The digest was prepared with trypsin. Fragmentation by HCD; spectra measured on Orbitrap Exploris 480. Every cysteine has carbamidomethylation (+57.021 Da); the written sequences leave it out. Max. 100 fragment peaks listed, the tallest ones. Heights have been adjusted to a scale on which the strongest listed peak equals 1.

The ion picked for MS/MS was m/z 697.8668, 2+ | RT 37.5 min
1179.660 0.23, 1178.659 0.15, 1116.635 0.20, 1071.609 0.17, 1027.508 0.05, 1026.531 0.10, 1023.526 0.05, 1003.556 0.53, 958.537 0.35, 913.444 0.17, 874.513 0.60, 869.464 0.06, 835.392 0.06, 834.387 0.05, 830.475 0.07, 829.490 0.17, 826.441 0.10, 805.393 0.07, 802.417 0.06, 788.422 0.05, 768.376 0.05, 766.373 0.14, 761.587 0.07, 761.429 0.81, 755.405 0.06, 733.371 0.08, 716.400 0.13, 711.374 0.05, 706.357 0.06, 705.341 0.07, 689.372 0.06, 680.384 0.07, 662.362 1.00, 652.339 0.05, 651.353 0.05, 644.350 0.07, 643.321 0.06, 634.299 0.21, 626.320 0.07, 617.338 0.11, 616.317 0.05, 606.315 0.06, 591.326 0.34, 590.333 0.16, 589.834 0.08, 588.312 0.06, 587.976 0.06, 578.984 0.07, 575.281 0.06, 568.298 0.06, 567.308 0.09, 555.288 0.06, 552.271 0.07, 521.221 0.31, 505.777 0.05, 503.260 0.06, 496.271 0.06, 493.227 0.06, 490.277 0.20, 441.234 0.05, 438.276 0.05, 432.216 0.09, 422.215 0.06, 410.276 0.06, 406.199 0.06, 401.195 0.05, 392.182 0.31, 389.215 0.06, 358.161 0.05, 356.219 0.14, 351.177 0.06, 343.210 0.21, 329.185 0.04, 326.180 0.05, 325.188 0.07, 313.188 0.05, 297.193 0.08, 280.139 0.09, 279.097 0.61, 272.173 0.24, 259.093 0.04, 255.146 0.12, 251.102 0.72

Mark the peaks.
272.173 is y2+ +PR | 343.210 is y3+ +A | 490.277 is y4+ +F | 591.326 is y5+ +T | 662.362 is y6+ +A | 761.429 is y7+ +V | 874.513 is y8+ +L | 1003.556 is y9+ +E | 1116.635 is y10+ +L | 279.097 is b2+ +DY | 392.182 is b3+ +L | 521.221 is b4+ +E | 634.299 is b5+ +L | 733.371 is b6+ +V | 255.146 is y2-NH3+ | 326.180 is y3-NH3+ | 644.350 is y6-H2O+ | 251.102 is a2+ | 493.227 is a4+ | 606.315 is a5+ | 356.219 is int LEL | 406.199 is int YLE

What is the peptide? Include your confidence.
DYLELVATFAPR (confidence 99%)
Apparently also in the isolation window: TGGLGDVAGALPAALASLGHDVK, 3+, precursor 697.38. Ions: 555.288 is y5+ | 755.405 is y7+ | 826.441 is y8+ | 1178.659 is y12+